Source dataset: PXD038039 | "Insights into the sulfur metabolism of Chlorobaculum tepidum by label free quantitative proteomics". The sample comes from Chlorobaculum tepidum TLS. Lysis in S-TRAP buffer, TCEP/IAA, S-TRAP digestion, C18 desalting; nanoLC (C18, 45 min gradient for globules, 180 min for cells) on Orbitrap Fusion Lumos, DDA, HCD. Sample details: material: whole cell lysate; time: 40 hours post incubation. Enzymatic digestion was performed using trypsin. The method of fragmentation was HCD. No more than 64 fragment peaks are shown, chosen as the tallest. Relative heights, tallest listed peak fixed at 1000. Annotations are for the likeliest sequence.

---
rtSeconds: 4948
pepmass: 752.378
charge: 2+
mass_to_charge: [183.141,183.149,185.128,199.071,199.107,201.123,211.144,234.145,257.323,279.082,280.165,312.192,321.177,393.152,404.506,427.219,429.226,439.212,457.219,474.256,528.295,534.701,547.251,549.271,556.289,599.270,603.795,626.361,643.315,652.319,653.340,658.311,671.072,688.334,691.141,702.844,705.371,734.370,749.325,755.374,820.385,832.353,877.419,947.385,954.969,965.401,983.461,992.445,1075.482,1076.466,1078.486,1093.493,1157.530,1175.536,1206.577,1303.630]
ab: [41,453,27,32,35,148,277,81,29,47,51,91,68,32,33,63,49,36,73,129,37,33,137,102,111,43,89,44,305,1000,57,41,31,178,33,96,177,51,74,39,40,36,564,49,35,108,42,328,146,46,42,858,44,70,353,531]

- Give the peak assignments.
  y(2) +SK (234.145); y(3) +S (321.177); y(5) +PM (549.271); y(6) +R (705.371); y(8) +GD (877.419); y(8)^2 (439.212); y(9) +D (992.445); y(10) +T (1093.493); y(10)^2 (547.251); y(11) +L (1206.577); y(11)^2 (603.795); y(12) +P (1303.630); y(12)^2 (652.319); y(13)^2 +T (702.844); b(2) +VT (201.123); y(10)-18 (1075.482); y(10)-17 (1076.466); y(12)-18^2 (643.315); b(3)-18 (280.165); int. PL-28 (183.149); int. TP (199.107); int. PL (211.144); int. TPL (312.192); int. PLTD (427.219); int. PLTDGD (599.270)

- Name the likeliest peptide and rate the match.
  VTPLTDGDRPMSSK (0.99)

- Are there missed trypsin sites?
  None.

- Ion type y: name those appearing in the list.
  y2, y3, y5, y6, y8, y9, y10, y11, y12 and y13.